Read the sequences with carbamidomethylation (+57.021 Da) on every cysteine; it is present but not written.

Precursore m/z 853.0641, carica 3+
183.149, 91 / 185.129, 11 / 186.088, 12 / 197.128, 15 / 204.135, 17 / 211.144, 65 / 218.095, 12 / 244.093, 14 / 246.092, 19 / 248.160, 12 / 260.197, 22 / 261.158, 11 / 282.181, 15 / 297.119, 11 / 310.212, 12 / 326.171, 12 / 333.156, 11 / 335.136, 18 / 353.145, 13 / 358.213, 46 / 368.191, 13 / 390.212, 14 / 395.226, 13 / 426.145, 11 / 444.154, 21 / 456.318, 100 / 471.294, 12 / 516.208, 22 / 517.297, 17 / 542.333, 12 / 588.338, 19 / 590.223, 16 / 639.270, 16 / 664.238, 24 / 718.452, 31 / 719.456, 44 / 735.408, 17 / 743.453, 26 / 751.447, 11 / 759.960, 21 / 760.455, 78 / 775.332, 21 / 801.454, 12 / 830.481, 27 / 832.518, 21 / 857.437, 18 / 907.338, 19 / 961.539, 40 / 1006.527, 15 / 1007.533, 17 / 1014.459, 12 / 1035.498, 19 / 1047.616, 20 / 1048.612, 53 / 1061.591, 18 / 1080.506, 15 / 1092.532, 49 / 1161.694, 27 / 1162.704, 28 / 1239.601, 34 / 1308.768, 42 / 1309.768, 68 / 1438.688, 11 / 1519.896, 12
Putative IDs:
  (-17.03)-QATCYGWGVLAQFGGDQFAGELAK: 0.90
Modified residues: cyclisation to pyroglutamate on the N-terminus; Calculated mass: 2556.1744 Da; Error: -1.5 ppm; Intensity explained: 15%; From protein: Uncharacterized protein (PSYICH_LOCUS3710, A0A9P0CPN2); Location: 902-925
Interpreted peaks: 517.297 y5, 588.338 y6, 735.408 y7, 1035.498 y10, 1092.532 y11, 1239.601 y12, 1438.688 y14, 444.154 b4, 664.238 b6, 907.338 b8, 426.145 b4-H2O

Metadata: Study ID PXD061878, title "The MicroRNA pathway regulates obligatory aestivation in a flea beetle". Sample source (organism): Psylliodes chrysocephalus. The study asks whether the microRNA pathway regulates obligatory summer dormancy (aestivation) in the cabbage stem flea beetle. Female adults fed dsRNA against Dicer-1 and Drosha, or control dsRNA against GFP, were sampled before aestivation (5 days) and during aestivation (15 days), with controls also at 30 days. Whole-body proteomes were compared by label-free quantification. The sample: material: whole body, adult females (pool of 4). The digestion used trypsin. The fragmentation method was HCD, and the measurements were made on Q Exactive.